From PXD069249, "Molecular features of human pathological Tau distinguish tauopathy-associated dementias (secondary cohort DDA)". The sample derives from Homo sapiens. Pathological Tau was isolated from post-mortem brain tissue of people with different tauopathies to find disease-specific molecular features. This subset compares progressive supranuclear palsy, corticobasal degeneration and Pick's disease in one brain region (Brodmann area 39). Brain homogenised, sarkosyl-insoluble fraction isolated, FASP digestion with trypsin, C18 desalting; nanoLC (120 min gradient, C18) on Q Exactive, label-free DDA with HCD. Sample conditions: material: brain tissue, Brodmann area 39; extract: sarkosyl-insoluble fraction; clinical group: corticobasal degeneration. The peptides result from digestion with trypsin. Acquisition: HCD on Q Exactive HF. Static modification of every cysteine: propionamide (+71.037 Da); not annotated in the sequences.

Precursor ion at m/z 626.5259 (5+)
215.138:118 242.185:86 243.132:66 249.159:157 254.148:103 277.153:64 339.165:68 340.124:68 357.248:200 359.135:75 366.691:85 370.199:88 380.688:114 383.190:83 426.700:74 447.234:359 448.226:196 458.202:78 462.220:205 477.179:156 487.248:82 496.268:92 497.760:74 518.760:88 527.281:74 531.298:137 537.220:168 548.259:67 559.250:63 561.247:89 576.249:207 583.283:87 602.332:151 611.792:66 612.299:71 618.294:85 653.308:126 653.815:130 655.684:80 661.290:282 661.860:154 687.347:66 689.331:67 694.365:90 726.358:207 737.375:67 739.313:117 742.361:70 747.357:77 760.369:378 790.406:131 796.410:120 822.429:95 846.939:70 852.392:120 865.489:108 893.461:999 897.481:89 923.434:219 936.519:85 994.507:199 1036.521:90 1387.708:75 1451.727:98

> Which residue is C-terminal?
Residue: lysine (K).

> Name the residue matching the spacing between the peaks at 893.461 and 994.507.
With a residue mass of 101.048, threonine (T) matches the gap of 101.046.

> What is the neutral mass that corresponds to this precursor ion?
Neutral mass = 5 × (m/z − 1.00728) = 3127.593 Da.

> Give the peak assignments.
mz,ion
893.461,y8
760.369,b7
447.234,y8(2+)
923.434,b8
726.358,y13(2+)
462.220,b8(2+)
357.248,y3
994.507,y9
537.220,int. PGHAC
249.159,int. YL-CO
477.179,int. SDHH
602.332,y5
531.298,y4
790.406,y14(2+)
653.815,b12-H2O(2+) iso1
653.308,b12-H2O(2+)
796.410,y7
215.138,int. TL
380.688,b7(2+)
254.148,b3-H2O
1451.727,y13
1036.521,b9
518.760,b9(2+)
370.199,y6(2+)
583.283,b10(2+)
242.185,y2-H2O
458.202,int. PNM[Oxidation]V
1387.708,y13-CH4SO
359.135,int. PNM[Oxidation]
497.760,y9(2+)
527.281,y14(3+)
612.299,y11-NH3(2+)
846.939,y15(2+)
742.361,b7-H2O
340.124,int. SDH
611.792,b11(2+)
243.132,int. LE
277.153,int. YL
559.250,int. PNM[Oxidation]VT

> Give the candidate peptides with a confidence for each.
ALSDHHVYLEGTLLKPNM[Oxidation]VTPGHACPIK - firm

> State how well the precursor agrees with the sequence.
Computed m/z 626.5262, giving -0.5 ppm error.

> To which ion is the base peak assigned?
The peak at m/z 893.461 comes from y8, that is, the last 8 residues (PGHACPIK), charge 1+.